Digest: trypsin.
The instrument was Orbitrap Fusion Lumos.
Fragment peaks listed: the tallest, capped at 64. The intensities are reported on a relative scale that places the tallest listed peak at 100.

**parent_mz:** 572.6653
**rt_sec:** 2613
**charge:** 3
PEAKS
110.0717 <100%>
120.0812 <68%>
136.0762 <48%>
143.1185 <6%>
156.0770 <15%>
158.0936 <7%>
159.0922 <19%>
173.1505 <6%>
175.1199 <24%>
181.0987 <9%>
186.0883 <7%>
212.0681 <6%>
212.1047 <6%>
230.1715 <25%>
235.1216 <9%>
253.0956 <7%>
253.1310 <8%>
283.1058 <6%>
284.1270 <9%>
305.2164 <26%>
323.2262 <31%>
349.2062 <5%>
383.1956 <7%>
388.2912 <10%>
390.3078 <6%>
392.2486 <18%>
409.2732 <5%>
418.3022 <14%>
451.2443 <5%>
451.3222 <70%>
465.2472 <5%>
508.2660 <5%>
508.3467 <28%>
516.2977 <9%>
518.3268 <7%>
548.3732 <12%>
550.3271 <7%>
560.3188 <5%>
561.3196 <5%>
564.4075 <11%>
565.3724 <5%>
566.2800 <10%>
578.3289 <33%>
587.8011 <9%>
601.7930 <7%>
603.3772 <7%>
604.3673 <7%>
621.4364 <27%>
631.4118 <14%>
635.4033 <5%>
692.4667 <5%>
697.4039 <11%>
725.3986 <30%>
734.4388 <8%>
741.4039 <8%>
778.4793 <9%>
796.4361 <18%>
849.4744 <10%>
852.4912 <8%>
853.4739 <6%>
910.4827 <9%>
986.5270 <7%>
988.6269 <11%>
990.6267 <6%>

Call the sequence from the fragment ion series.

The precursor appears at m/z 572.6653 with charge 3+; its neutral mass is 1714.974 Da.

y ions read from the C-terminal end; the starting point is water plus a proton (19.018):
y1 451.3222: +432.3044 = K(+304.21)
y2 564.4075: +113.0853 = L/I
y(n) 692.4667: +128.0592 = perhaps Q, or A + G (order unknown)
Delta mass, final y ion to intact peptide (MH+): 1023.51 = a gap of unknown composition

b series, N-terminal residue first, counted from a proton (1.007):
b1 392.2486: +391.2413 = S with the terminal +304.21
b2 578.3289: +186.0803 = W
b3 725.3986: +147.0697 = F
b4 796.4361: +71.0375 = A
b5 910.4827: +114.0466 = N

Between the cleavages of b 910.4827 and y 692.4667, by the precursor mass: 114.04 = N

Putting the steps together: (tmtpro)-SWFANN[128.0592 Da]LK(tmtpro). This is not a full sequence. Each L may be isoleucine.

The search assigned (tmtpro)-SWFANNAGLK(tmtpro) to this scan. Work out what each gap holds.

The gap of 128.0592 is AG, calculated 128.059.
Peptide mass: 1714.965 Da (calculated).

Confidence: confident, 99%
Peak labels: 451.3222 -> y1; 564.4075 -> y2; 692.4667 -> y4; 392.2486 -> b1; 578.3289 -> b2; 725.3986 -> b3; 796.4361 -> b4; 910.4827 -> b5; 561.3196 -> y8-NH3²⁺; 560.3188 -> b2-H2O; 697.4039 -> a3; 120.0812 -> immonium F; 159.0922 -> immonium W; 305.2164 -> intact tag